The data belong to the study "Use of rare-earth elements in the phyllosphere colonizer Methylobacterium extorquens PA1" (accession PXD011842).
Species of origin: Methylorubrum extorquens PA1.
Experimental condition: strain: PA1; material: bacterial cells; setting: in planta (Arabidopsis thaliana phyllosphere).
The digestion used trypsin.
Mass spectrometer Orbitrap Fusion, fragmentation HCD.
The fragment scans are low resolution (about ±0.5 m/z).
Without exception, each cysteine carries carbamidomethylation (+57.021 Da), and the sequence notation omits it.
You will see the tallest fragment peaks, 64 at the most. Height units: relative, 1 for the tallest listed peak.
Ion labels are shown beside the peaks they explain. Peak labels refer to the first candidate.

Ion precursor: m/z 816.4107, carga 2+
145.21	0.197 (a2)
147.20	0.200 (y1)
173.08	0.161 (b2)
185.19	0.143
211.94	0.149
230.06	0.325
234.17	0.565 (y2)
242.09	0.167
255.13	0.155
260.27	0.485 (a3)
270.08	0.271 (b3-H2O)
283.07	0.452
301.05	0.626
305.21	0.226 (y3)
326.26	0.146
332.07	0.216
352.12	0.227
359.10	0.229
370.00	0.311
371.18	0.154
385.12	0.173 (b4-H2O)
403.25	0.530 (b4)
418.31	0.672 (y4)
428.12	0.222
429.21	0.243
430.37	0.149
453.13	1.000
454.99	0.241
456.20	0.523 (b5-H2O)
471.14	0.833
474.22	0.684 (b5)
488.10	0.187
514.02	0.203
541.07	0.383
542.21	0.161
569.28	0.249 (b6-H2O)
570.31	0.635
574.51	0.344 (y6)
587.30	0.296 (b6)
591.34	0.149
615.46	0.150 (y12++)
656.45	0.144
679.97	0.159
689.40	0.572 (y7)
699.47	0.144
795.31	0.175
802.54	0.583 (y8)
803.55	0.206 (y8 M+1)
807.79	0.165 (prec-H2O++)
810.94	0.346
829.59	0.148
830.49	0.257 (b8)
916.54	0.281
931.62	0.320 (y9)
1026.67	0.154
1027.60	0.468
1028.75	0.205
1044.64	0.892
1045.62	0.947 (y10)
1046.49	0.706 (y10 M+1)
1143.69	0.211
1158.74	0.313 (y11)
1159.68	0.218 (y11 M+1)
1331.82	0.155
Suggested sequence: ATDDAINEIDGVLASK
Posterior probability: 0.99
Lower-ranked matches: none
Error: +1.1 ppm
Intensity explained: 47%
Cleavages seen: 12 of 15
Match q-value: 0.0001
Protein: Ribosome-recycling factor (frr, A9W4H6)
Protein positions: 165-180
Species: Methylorubrum extorquens
Precursor neutral mass: 1630.807 Da